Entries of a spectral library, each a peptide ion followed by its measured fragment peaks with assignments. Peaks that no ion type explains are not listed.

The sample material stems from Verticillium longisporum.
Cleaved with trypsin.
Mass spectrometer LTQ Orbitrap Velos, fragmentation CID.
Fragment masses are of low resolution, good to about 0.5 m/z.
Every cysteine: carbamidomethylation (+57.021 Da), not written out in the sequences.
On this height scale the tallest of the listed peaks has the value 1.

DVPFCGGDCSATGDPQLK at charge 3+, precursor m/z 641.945
846.45(1.000) (y(16)-18^2)
855.38(0.473) (y(16)^2)
758.45(0.147) (y(7))
657.42(0.133) (y(6))
574.67(0.111) (b(11)-18^2)
889.33(0.101) (b(17)^2)
215.18(0.085) (b(2))
583.72(0.075) (b(11)^2)
485.45(0.066) (y(4))
653.55(0.059) (y(13)^2)
724.55(0.050) (y(14)-18^2)
187.15(0.046) (a(2))
459.19(0.043) (b(4))
379.83(0.043) (y(7)^2)
1166.41(0.026) (b(11))
Probability: 99%